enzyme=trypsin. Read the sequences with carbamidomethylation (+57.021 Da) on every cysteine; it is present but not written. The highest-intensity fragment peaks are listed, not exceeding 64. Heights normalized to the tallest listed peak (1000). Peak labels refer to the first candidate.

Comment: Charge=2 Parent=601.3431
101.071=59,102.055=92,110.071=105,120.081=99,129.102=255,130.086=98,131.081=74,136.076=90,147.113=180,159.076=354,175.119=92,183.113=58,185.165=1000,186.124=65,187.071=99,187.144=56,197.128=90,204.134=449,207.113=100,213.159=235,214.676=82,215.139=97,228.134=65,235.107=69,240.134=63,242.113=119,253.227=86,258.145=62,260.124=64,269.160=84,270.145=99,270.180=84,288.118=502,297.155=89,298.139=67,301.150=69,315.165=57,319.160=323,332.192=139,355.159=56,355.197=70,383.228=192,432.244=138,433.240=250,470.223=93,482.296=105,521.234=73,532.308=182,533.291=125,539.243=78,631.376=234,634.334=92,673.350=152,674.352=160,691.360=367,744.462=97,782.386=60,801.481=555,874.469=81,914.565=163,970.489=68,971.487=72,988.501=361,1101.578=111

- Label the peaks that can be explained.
  147.113 y1+ +K; 332.192 y3+ +GQ; 433.240 y4+ +T; 532.308 y5+ +V; 631.376 y6+ +V; 744.462 y7+ +I; 801.481 y8+ +G; 914.565 y9+ +I; 159.076 b2+ +TG; 288.118 b3+ +E; 129.102 y1-H2O+; 130.086 y1-NH3+; 258.145 y2-NH3+; 315.165 y3-NH3+; 131.081 a2+; 260.124 a3+; 270.180 GIV internal; 101.071 Imm-Q; 102.055 Imm-E

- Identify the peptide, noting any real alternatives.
  TGEIGIVVTGQK
Conf.: high

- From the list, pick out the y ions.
  y1, y3, y4, y5, y6, y7, y8 and y9.

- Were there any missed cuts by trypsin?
  None were missed.